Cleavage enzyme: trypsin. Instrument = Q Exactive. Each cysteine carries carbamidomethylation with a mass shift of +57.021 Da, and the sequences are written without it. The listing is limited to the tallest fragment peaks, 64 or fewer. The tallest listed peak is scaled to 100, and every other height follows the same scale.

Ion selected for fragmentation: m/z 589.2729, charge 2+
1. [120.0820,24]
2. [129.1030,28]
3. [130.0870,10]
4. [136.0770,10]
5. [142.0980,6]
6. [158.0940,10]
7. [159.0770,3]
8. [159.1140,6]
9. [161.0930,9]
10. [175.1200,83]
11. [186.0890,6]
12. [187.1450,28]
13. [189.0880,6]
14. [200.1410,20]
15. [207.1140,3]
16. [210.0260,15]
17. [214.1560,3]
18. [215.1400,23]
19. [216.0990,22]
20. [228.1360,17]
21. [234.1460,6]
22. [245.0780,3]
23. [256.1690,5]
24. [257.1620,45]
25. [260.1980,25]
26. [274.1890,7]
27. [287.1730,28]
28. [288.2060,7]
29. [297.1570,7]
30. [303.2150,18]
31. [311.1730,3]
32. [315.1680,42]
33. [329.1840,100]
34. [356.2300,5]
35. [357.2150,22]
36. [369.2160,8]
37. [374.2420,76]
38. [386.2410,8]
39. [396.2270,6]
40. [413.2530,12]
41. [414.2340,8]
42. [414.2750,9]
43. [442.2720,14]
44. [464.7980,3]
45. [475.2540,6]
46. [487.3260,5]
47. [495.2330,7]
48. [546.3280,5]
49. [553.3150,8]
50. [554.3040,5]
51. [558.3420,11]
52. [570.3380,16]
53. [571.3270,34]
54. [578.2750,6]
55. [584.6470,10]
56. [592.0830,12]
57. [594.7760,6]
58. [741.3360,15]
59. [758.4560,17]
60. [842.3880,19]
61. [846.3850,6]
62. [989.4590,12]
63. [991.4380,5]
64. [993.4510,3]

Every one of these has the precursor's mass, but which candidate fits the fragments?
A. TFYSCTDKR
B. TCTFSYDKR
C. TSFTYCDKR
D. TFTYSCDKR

The answer is C. Ion matches (b and y): 2 for A, 2 for B, 8 for C and 3 for D.

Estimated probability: 0.99
Labelled peaks:
120.08,imm. F
136.08,imm. Y
158.09,y1-NH3
161.09,a2
175.12,y1
189.09,b2
303.22,y2
495.23,y7²⁺
578.28,y4
741.34,y5
842.39,y6
989.46,y7